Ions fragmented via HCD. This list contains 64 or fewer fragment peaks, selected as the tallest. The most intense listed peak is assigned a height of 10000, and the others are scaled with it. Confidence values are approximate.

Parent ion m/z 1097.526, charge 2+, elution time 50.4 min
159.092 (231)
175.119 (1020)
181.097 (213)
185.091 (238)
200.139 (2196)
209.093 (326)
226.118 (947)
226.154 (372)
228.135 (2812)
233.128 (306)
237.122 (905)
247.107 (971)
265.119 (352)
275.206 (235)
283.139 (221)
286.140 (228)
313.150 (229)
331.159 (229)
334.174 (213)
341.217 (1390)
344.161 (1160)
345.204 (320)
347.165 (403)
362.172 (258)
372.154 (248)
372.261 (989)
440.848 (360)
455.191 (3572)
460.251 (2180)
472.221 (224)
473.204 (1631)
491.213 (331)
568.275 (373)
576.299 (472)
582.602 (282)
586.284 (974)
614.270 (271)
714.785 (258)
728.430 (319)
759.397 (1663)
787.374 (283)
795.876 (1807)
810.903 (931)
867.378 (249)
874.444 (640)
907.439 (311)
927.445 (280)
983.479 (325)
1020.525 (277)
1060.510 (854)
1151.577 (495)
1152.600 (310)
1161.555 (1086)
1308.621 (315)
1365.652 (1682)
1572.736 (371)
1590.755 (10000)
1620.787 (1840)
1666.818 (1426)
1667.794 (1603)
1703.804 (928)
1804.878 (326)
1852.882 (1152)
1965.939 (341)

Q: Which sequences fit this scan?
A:
1. EPYTLPQGFTWDALDLGDR (high)

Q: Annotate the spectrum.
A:
* 175.119 = y1
* 347.165 = y3
* 460.251 = y4
* 759.397 = y7
* 1060.510 = y9
* 1161.555 = y10
* 1308.621 = y11
* 1365.652 = y12
* 1590.755 = y14
* 795.876 = y14(2+)
* 1804.878 = y16
* 491.213 = b4
* 1572.736 = y14-18
* 787.374 = y14-17(2+)
* 209.093 = b2-18
* 372.154 = b3-18
* 473.204 = b4-18
* 586.284 = b5-18
* 362.172 = a3
* 226.118 = internal-PQ
* 237.122 = internal-YT-28
* 247.107 = internal-YT-18
* 265.119 = internal-YT
* 283.139 = internal-PQG
* 286.140 = internal-DLG
* 159.092 = W immonium

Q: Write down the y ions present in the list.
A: y1, y3, y4, y7, y9, y10, y11, y12, y14 and y16.